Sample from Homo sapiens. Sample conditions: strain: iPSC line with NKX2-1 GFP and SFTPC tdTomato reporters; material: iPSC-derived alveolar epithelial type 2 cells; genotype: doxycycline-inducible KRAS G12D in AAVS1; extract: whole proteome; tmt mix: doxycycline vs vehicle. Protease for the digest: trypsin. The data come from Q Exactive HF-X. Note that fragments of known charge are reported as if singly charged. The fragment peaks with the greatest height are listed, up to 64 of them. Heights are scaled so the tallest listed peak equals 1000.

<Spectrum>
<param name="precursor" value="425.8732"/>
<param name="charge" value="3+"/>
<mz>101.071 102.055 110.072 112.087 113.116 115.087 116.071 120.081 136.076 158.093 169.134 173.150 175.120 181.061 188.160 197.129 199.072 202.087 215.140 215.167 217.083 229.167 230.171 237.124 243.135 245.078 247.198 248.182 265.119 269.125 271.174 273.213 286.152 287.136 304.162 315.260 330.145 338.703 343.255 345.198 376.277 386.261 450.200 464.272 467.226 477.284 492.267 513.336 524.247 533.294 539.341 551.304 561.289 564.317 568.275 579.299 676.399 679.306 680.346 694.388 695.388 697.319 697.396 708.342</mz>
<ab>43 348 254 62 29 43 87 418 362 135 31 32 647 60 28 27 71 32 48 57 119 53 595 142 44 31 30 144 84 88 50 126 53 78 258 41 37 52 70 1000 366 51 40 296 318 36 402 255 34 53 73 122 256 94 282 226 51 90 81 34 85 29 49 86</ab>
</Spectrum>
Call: [+229.1629]-DFSETYER
Probability: 99%
Mods: a TMT 6/10/11-plex tag on the N-terminus
Formula: C53[13C]4H83N12[15N]O20
Theoretical neutral mass: 1274.5982 Da
Explained intensity: 71%
Bond coverage: 7 of 7
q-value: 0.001
Precursor neutral mass: 1274.598 Da
Labelled peaks: 102.055: immonium E, 112.087: immonium R-NH3, 120.081: immonium F, 136.076: immonium Y, 158.093: y1-NH3, 175.120: y1, 199.072: int SE-H2O, 217.083: int SE, 230.171: cleaved tag, 237.124: int TY-CO, 265.119: int TY, 286.152: y2-H2O, 287.136: y2-NH3, 304.162: y2, 345.198: b1, 450.200: y3-NH3, 464.272: a2, 467.226: y3, 492.267: b2, 551.304: a3, 561.289: b3-H2O, 568.275: y4, 579.299: b3, 679.306: y5-H2O, 680.346: a4, 697.319: y5, 708.342: b4